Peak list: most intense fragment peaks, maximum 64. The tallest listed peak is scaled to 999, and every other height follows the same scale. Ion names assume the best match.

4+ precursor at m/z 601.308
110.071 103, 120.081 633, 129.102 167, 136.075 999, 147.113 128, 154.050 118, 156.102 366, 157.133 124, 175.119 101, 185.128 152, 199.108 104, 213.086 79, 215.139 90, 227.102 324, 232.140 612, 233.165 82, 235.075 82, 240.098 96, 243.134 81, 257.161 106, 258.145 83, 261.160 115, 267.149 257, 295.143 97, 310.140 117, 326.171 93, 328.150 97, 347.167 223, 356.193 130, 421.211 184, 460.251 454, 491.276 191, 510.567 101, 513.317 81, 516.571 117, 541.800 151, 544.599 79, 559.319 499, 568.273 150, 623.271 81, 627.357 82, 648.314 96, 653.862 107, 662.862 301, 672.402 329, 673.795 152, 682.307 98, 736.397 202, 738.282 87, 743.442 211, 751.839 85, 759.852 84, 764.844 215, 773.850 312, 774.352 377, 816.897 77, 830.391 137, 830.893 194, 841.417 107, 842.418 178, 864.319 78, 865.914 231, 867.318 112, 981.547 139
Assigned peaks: 175.119 -> y1, 232.140 -> y2, 347.167 -> y3, 460.251 -> y4, 559.319 -> y5, 672.402 -> y6, 743.442 -> y7, 235.075 -> b2, 623.271 -> b11(2+), 673.795 -> b12(2+), 773.850 -> b13(2+), 830.391 -> b14(2+), 865.914 -> b15(2+), 328.150 -> b6-H2O(2+), 764.844 -> b13-H2O(2+), 157.133 -> int IA-CO, 185.128 -> int IA, 215.139 -> int TI, 110.071 -> imm(H), 136.075 -> imm(Y), 774.352 -> b13(2+) 13C, 830.893 -> b14(2+) 13C
Best candidate: SM[Oxidation]STIHYNSHATK[Lactyl]IALVIDGR
Assignment confidence: likely, 75%
Alternative assignments: none found

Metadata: The sample: organism: Glycine max; material: soybean protein isolate; extract: alkaline extraction, acid precipitation, soluble at pH 7.2, ultrafiltration 3 kDa. The protease used was trypsin. Spectra were acquired by HCD fragmentation; the instrument was Orbitrap Exploris 480.